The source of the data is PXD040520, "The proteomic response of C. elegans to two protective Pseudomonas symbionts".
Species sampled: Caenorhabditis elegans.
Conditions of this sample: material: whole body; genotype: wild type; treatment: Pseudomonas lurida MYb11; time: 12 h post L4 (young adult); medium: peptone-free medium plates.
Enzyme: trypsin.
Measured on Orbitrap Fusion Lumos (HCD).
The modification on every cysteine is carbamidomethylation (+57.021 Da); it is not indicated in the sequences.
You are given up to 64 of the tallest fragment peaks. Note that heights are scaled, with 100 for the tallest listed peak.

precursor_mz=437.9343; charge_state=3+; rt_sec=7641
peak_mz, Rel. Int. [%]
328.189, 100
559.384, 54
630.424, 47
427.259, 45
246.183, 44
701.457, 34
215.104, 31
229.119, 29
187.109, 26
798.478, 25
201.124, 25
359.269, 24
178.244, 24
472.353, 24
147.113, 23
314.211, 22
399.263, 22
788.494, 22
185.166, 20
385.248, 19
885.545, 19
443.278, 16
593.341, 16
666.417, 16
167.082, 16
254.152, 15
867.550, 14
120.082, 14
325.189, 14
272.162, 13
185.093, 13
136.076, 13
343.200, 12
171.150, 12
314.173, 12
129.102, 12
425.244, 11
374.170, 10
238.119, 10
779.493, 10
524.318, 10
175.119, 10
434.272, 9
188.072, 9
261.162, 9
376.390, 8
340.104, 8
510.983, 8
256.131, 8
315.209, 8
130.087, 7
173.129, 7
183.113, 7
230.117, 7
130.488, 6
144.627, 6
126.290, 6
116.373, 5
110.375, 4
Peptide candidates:
1) IDVVPSAASLIVK - 0.99
Explained intensity: 75%
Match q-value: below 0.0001
Species: Caenorhabditis elegans
Neutral mass: 1310.781 Da
Residues the ladder does not order: I1-D2
Peak annotations: 129.10 y1-H2O | 130.09 y1-NH3 | 147.11 y1 | 167.08 int PS-H2O | 185.09 int PS | 187.11 int DV-CO | 201.12 a2 | 215.10 int DV | 229.12 b2 | 230.12 int SAA | 238.12 int PSA-H2O | 246.18 y2 | 254.15 int ASL-H2O | 256.13 int PSA | 272.16 int ASL | 314.17 int DVV | 314.21 int SLI | 328.19 b3 | 343.20 int AASL | 359.27 y3 | 385.25 int ASLI | 399.26 a4 | 427.26 b4 | 434.27 y9-H2O²⁺ | 443.28 y9²⁺ | 472.35 y4 | 524.32 b5 | 559.38 y5 | 593.34 b6-H2O | 630.42 y6 | 701.46 y7 | 788.49 y8 | 867.55 y9-H2O | 885.55 y9